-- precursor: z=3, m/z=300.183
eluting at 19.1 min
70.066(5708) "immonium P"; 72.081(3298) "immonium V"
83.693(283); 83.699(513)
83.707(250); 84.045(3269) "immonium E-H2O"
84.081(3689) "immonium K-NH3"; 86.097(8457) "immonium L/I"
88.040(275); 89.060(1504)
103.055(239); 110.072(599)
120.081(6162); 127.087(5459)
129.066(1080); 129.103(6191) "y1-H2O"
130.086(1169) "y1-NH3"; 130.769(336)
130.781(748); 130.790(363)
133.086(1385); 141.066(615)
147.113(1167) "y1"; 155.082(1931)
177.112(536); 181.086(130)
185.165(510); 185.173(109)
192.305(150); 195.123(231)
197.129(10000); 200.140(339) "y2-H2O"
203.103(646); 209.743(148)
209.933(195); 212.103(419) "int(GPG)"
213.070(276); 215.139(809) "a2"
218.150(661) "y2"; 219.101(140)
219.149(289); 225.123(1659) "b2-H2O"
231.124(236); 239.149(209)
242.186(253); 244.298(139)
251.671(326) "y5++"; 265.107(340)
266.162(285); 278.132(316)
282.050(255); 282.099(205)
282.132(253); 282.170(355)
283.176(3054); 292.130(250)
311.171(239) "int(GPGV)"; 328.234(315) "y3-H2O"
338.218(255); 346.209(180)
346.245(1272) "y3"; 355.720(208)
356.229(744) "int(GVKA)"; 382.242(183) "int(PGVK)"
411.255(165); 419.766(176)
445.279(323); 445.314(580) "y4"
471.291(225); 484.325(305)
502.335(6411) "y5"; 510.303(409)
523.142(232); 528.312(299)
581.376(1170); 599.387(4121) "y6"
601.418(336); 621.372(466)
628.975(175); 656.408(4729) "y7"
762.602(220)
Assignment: ELGPGVKAK
Confidence: 0.99
Elemental formula: C40H71N11O12
Calculated monoisotopic mass: 897.5284 Da
Bond coverage: 7 of 8
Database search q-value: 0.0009
Source protein: Formin-like protein 1 (FMNL1, O95466)
Protein's organism: Homo sapiens
Measured neutral mass: 897.527 Da

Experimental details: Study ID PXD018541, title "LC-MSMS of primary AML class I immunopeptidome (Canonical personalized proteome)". Species: Homo sapiens. Conditions of this sample: material: leukemic blasts; clinical group: acute myeloid leukemia; extract: MHC class I peptides. Undigested sample; no protease applied. Mass spectrometer used: Q Exactive HF.